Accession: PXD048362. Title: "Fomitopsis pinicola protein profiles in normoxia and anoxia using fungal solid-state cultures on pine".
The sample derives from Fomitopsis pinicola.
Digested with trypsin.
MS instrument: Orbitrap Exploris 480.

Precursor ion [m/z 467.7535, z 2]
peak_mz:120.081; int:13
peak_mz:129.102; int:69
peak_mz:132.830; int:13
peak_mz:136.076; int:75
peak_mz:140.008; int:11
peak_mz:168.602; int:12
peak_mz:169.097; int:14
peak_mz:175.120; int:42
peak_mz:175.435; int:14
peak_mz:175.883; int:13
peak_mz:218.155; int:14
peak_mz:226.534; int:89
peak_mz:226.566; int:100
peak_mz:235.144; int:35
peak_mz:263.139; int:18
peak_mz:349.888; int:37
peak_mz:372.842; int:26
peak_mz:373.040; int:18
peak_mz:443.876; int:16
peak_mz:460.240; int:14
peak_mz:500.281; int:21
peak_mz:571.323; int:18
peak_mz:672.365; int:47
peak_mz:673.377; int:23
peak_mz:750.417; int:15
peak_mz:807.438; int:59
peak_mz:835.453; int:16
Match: VYTAPEVR, probability 0.99
Modified residues: none; Molecular formula: C42H67N11O13; Theoretical neutral mass: 933.4920 Da; Mass error: +0.5 ppm; Backbone bonds with an ion: 4 of 7; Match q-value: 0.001; Stretches of unproven order: V1-Y2, P5-V7
Peaks accounted for: 136.08 imm(Y), 672.37 y6, 175.12 y1, 235.14 a2, 500.28 y4, 571.32 y5, 263.14 b2